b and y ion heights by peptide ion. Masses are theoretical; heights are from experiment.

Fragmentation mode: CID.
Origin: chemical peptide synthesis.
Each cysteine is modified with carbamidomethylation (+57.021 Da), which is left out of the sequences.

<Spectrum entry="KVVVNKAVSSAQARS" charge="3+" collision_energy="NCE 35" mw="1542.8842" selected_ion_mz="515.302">
<moz>228.171 327.239 333.188 353.678 370.245 403.212 419.779 426.307 438.730 461.247 463.295 502.778 506.811 532.284 540.350 542.330 559.799 606.359 609.333 619.316 641.878 658.868 668.445 706.348 708.402 719.928 739.482 805.416 838.551 876.453</moz>
<i>3 3 5 5 7 2 17 12 2 12 23 7 45 10 3 3 10 3 17 13 3 55 7 33 100 3 3 15 3 8</i>
<ion>"b2" "b3" "y3" "y7^2+" "b7^2+" "y8^2+" "b8^2+" "b4" "y9^2+" "y4" "b9^2+" "y10^2+" "b10^2+" "y5" "b5" "b11^2+" "y11^2+" "b12^2+" "y12^2+" "y6" "b13^2+" "y13^2+" "b6" "y7" "y14^2+" "b14^2+" "b7" "y8" "b8" "y9"</ion>
</Spectrum>

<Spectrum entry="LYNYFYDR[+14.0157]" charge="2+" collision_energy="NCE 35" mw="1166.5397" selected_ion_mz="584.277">
<moz>189.135 277.155 304.162 391.198 446.203 467.225 527.735 554.261 614.293 701.329 777.357 864.393 891.400 979.420 1054.463</moz>
<i>7 31 7 27 7 29 12 27 49 12 31 3 100 4 4</i>
<ion>"y1" "b2" "y2" "b3" "y6^2+" "y3" "y7^2+" "b4" "y4" "b5" "y5" "b6" "y6" "b7" "y7"</ion>
</Spectrum>

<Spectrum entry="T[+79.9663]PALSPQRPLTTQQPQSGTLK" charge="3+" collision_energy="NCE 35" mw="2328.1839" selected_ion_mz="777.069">
<moz>253.153 260.197 279.074 350.111 365.708 418.266 429.738 463.195 466.223 493.767 505.298 544.291 550.227 571.292 594.815 633.357 647.280 651.357 672.340 699.883 730.409 736.369 800.398 841.963 848.925 858.468 890.489 912.954 931.440 934.005 986.527 990.547 1026.066 1028.492 1035.504 1074.592 1087.574 1141.577 1188.622</moz>
<i>3 1 4 9 11 2 1 7 1 1 3 3 2 2 5 1 2 1 7 12 29 4 4 3 1 7 44 4 3 54 3 100 23 1 4 4 3 1 1</i>
<ion>"y5^2+" "y2" "b2" "b3" "y7^2+" "y4" "y8^2+" "b4" "b8^2+" "y9^2+" "y5" "y10^2+" "b5" "b10^2+" "y11^2+" "y6" "b6" "y12^2+" "b12^2+" "y13^2+" "y7" "b13^2+" "b14^2+" "y15^2+" "b15^2+" "y8" "y16^2+" "b16^2+" "b8" "y17^2+" "y9" "y18^2+" "y19^2+" "b9" "b19^2+" "y20^2+" "y10" "b10" "y11"</ion>
</Spectrum>

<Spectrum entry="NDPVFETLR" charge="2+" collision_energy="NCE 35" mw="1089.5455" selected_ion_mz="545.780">
<moz>175.119 230.077 288.203 327.130 389.251 426.198 431.245 488.759 518.293 573.267 665.362 702.309 764.430 803.357 861.483 916.441</moz>
<i>1 28 2 3 7 6 97 7 11 6 20 4 4 1 100 1</i>
<ion>"y1" "b2" "y2" "b3" "y3" "b4" "y7^2+" "y8^2+" "y4" "b5" "y5" "b6" "y6" "b7" "y7" "b8"</ion>
</Spectrum>

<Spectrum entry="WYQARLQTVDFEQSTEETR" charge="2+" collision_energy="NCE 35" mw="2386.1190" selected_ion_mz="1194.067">
<moz>405.209 635.299 705.347 722.332 818.431 833.405 850.390 919.948 946.489 955.466 979.433 1019.495 1047.537 1126.501 1146.605 1241.528 1261.632 1340.596 1408.701 1441.644 1537.743 1569.703 1665.802 1682.787 1752.834 1982.924</moz>
<i>3 2 6 3 2 6 11 2 5 2 3 3 2 95 7 10 100 4 2 7 12 3 4 6 1 4</i>
<ion>"y3" "y5" "b5" "y6" "b6" "b13^2+" "y7" "y15^2+" "b7" "y16^2+" "y8" "y17^2+" "b8" "y9" "b9" "y10" "b10" "y11" "b11" "y12" "b12" "y13" "b13" "y14" "b14" "b16"</ion>
</Spectrum>

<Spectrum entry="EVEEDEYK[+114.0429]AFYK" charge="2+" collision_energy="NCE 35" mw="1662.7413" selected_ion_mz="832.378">
<moz>310.176 358.161 457.245 487.203 528.282 531.766 589.280 602.230 653.801 677.794 718.322 731.273 759.325 767.857 770.420 894.336 933.483 1062.526 1136.474 1177.552 1207.511 1306.595 1354.580 1435.638 1517.643</moz>
<i>37 6 56 4 100 1 3 9 16 2 72 11 2 12 63 16 59 40 23 45 16 28 19 15 17</i>
<ion>"y2" "b3" "y3" "b4" "y4" "y7^2+" "y8^2+" "b5" "y9^2+" "b10^2+" "y10^2+" "b6" "b11^2+" "y11^2+" "y5" "b7" "y6" "y7" "b8" "y8" "b9" "y9" "b10" "y10" "b11"</ion>
</Spectrum>

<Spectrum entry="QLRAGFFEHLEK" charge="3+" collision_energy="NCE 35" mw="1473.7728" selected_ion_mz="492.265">
<moz>263.658 276.155 328.174 389.239 401.708 475.243 526.310 543.778 600.320 617.322 655.341 664.841 673.378 802.409</moz>
<i>8 8 8 17 42 8 42 25 8 17 67 100 42 17</i>
<ion>"b5^2+" "y2" "y5^2+" "y3" "y6^2+" "y7^2+" "b5" "b9^2+" "b10^2+" "y10^2+" "y5" "b11^2+" "b6" "y6"</ion>
</Spectrum>

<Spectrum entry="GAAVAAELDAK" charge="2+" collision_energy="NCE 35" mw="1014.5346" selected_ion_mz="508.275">
<moz>200.103 218.150 299.171 333.177 370.208 408.727 441.246 444.245 446.261 479.764 570.288 575.304 646.341 683.372 717.378 798.399 816.446 869.436 887.483</moz>
<i>16 5 25 16 29 5 15 15 12 7 9 22 60 17 100 10 15 9 9</i>
<ion>"b3" "y2" "b4" "y3" "b5" "y8^2+" "b6" "y9^2+" "y4" "y10^2+" "b7" "y5" "y6" "b8" "y7" "b9" "y8" "b10" "y9"</ion>
</Spectrum>

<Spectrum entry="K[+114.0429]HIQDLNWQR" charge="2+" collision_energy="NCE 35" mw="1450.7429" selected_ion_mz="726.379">
<moz>303.178 380.204 489.257 493.288 536.780 603.300 605.310 621.347 639.323 716.384 736.374 831.411 849.458 959.469 963.501 1072.553 1149.580 1209.612 1277.639</moz>
<i>7 61 19 51 1 29 45 17 4 65 25 41 18 82 16 100 8 7 9</i>
<ion>"y2" "b2" "y3" "b3" "y8^2+" "y4" "y9^2+" "b4" "b9^2+" "y5" "b5" "y6" "b6" "y7" "b7" "y8" "b8" "y9" "b9"</ion>
</Spectrum>